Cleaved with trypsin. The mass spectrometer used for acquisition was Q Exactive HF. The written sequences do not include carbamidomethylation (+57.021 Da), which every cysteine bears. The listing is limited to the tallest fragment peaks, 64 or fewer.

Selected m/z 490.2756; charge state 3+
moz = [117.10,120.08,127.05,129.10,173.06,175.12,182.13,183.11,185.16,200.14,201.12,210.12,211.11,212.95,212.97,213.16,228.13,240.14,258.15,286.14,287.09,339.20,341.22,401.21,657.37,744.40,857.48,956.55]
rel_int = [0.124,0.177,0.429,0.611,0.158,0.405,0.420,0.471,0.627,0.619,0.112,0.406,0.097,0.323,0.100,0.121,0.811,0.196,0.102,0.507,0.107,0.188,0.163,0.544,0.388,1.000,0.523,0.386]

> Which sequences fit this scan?
1. GDLVQVISGAKPER (99%)

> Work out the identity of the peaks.
y1	175.12
y3	401.21
y6	657.37
y7	744.40
y8	857.48
y9	956.55
b2	173.06
b3	286.14
a3	258.15
int. LVQ	341.22

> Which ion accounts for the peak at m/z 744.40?
Ion: y7. m/z: 744.40. Corresponds to the last 7 residues (SGAKPER), charge 1+.

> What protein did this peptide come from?
Large ribosomal subunit protein uL24 (rplX, A0A2K2XRT7, Microbacterium testaceum), residues 7 to 20.

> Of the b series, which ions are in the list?
b2 and b3.